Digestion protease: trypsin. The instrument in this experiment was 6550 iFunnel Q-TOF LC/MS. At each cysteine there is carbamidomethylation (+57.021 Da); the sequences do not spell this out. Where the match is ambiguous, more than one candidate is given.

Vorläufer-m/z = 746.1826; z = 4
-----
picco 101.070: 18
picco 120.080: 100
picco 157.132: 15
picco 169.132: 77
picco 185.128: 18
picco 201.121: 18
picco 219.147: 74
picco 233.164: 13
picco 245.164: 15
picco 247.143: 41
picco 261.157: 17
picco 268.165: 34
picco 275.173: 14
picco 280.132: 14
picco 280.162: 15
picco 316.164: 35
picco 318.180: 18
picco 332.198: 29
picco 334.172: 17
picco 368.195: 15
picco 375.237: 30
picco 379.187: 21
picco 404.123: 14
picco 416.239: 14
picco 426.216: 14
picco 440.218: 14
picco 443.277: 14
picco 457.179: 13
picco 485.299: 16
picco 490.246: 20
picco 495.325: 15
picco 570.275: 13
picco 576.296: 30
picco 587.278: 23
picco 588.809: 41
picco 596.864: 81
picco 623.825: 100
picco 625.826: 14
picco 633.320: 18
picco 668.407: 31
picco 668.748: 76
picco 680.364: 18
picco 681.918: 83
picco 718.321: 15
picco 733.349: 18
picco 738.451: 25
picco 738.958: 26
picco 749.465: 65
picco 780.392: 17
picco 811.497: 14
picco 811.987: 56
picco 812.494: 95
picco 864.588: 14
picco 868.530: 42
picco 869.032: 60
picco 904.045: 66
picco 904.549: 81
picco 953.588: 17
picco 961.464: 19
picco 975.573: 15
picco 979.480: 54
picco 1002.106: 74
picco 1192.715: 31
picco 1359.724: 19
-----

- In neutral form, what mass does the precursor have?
  2980.701 Da = 4 × (m/z − 1.00728).

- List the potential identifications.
    FVSLEGFAQPVAIFLGIPFAKPPLGPLR (99%)

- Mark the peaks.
  749.465 y7, 375.237 y7++, 1192.715 y11, 596.864 y11++, 681.918 y13++, 738.451 y14++, 811.987 y15++, 868.530 y16++, 904.045 y17++, 953.588 y18++, 1002.106 y19++, 668.407 y19+++, 247.143 b2, 334.172 b3, 576.296 b5, 633.320 b6, 780.392 b7, 979.480 b9, 1359.724 b13, 316.164 b3-H2O, 961.464 b9-H2O, 219.147 a2, 157.132 int AI-CO, 185.128 int AI, 201.121 int SL, 233.164 int IF-CO, 261.157 int IF, 268.165 int PVA, 318.180 int FLG, 101.070 Q immonium, 120.080 F immonium, 738.958 y14++ 13C, 812.494 y15++ 13C, 869.032 y16++ 13C, 904.549 y17++ 13C

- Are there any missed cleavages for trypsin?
  Missed cleavages: none.